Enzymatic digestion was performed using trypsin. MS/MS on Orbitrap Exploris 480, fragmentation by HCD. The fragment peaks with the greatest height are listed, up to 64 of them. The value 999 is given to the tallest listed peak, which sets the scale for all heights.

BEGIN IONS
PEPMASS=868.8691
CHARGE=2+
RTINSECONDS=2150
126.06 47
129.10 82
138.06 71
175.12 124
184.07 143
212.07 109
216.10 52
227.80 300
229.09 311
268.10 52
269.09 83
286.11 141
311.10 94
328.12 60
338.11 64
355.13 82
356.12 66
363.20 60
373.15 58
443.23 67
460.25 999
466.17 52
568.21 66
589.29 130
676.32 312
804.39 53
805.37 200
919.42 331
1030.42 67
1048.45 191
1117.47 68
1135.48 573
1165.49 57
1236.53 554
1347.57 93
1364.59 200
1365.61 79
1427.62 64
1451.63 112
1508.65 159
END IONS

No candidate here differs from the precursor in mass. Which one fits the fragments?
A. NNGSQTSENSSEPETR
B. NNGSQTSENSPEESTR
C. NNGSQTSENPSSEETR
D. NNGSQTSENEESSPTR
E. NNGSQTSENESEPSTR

NNGSQTSENESEPSTR, choice E.

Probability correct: 0.99
Fragment matches:
y4: 460.25
y10: 1135.48
y11: 1236.53
y8: 919.42
y6: 676.32
b2: 229.09
y12: 1364.59
y7: 805.37
y9: 1048.45
y14: 1508.65
b3: 286.11
y5: 589.29
y1: 175.12
y13: 1451.63
b2-NH3: 212.07
y12-NH3: 1347.57
b3-NH3: 269.09
b4-H2O: 355.13
y10-H2O: 1117.47
y4-NH3: 443.23
b4-NH3: 356.12
y3: 363.20
b4: 373.15
int(SQ): 216.10
b3-H2O: 268.10